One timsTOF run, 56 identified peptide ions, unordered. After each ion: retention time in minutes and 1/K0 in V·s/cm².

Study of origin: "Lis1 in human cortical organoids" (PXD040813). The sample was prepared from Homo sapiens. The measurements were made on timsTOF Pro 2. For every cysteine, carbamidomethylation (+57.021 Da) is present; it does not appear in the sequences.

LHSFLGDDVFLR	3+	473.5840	62.7	0.745
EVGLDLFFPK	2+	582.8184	74.2	0.868
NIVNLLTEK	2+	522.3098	51.1	0.837
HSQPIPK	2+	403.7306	3.6	0.805
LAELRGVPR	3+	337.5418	21.6	0.709
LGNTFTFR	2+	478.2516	37.0	0.767
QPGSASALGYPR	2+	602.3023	39.4	0.888
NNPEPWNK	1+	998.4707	15.1	1.324
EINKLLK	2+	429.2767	13.7	0.794
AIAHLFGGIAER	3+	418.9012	43.2	0.723
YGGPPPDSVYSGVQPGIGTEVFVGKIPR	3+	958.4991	65.5	1.061
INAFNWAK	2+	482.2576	42.6	0.788
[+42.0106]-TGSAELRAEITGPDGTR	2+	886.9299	32.5	1.091
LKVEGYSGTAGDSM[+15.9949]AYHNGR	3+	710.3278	21.3	0.935
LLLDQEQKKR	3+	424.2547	10.6	0.715
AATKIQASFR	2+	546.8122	14.1	0.882
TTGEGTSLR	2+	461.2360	6.6	0.775
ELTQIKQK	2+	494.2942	6.4	0.823
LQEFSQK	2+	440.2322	10.9	0.743
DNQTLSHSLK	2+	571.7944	10.5	0.886
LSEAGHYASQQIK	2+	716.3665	14.8	0.982
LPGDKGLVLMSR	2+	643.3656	41.3	0.924
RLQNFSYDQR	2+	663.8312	18.9	0.923
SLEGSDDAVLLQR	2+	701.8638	43.1	0.938
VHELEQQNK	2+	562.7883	3.5	0.845
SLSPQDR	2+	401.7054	5.8	0.725
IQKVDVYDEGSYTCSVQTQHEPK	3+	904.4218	33.9	1.093
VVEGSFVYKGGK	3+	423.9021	20.7	0.737
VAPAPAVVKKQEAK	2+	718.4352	8.1	1.027
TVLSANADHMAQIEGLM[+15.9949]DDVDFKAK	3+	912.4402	57.7	1.095
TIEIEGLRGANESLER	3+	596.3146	43.8	0.797
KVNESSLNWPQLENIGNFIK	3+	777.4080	75.9	0.873
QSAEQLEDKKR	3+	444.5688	3.8	0.712
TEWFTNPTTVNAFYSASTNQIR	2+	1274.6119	71.0	1.268
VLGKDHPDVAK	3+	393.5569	8.0	0.720
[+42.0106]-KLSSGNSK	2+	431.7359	15.4	0.781
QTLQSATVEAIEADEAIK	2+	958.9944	59.9	1.103
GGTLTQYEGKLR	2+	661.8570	25.6	0.964
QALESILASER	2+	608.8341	45.9	0.901
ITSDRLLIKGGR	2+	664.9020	18.1	0.934
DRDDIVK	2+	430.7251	5.3	0.761
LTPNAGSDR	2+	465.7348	6.4	0.777
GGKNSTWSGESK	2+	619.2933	3.5	0.871
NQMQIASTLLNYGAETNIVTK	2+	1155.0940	72.3	1.214
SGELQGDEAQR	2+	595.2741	8.3	0.856
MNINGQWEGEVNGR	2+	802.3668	40.8	0.995
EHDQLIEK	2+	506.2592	8.1	0.809
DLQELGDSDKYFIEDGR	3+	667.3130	55.7	0.851
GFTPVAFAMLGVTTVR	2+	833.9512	83.8	1.027
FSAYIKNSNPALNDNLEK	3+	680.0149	41.1	0.835
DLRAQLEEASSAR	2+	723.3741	39.3	0.996
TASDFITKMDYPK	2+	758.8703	44.5	1.012
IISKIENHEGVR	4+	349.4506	14.8	0.688
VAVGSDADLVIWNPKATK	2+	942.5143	53.4	1.160
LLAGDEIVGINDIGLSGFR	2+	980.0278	80.5	1.118
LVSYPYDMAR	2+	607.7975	41.2	0.876